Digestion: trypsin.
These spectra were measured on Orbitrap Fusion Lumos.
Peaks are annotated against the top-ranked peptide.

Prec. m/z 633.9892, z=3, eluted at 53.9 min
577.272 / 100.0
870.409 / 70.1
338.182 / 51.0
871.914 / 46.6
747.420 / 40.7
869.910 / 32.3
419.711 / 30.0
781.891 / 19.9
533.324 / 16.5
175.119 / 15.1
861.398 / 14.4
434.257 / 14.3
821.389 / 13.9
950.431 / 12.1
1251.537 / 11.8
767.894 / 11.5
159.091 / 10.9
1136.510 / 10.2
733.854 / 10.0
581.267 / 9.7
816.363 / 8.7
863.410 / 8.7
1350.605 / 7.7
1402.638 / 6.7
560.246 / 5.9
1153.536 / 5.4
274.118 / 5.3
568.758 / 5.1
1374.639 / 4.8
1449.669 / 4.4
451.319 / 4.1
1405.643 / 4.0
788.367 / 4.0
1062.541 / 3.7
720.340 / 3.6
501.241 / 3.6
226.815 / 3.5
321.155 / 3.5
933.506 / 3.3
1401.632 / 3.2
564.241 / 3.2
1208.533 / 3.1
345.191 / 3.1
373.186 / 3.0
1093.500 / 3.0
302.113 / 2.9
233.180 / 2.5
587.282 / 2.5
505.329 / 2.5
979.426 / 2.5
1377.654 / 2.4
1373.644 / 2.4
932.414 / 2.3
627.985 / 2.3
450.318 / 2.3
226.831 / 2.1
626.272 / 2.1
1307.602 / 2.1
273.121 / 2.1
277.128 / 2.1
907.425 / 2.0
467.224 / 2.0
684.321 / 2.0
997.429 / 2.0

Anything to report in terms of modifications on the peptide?
Yes, specifically a TMTpro tag on the N-terminus.

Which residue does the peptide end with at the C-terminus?
R, that is, arginine.

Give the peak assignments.
175.119 is y1+ +R, 338.182 is y2+ +Y, 467.224 is y3+ +E, 581.267 is y4+ +N, 419.711 is y6++ +TR, 1153.536 is y8+ +WE, 577.272 is y8++, 684.321 is y10++ +VD, 733.854 is y11++ +V, 434.257 is b1+ +[TMTpro]-E, 533.324 is b2+ +V, 747.420 is b4+ +VD, 933.506 is b5+ +W, 1062.541 is b6+ +E, 781.891 is b10++, 321.155 is y2-NH3+, 564.241 is y4-NH3+, 720.340 is y5-NH3+, 821.389 is y6-NH3+, 950.431 is y7-NH3+, 1136.510 is y8-NH3+, 568.758 is y8-NH3++, 1251.537 is y9-NH3+, 626.272 is y9-NH3++, 1350.605 is y10-NH3+, 1449.669 is y11-NH3+, 505.329 is a2+, 627.985 is precursor-H2O+++, 274.118 is internal DW-CO, 302.113 is internal DW, 501.241 is internal ETRN, 159.091 is imm(W)

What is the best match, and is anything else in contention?
[TMTpro]-EVVDWETRNEYR, 99%

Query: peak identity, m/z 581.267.
mz=581.267; ion=y4+; description=the last 4 residues (NEYR), charge 1+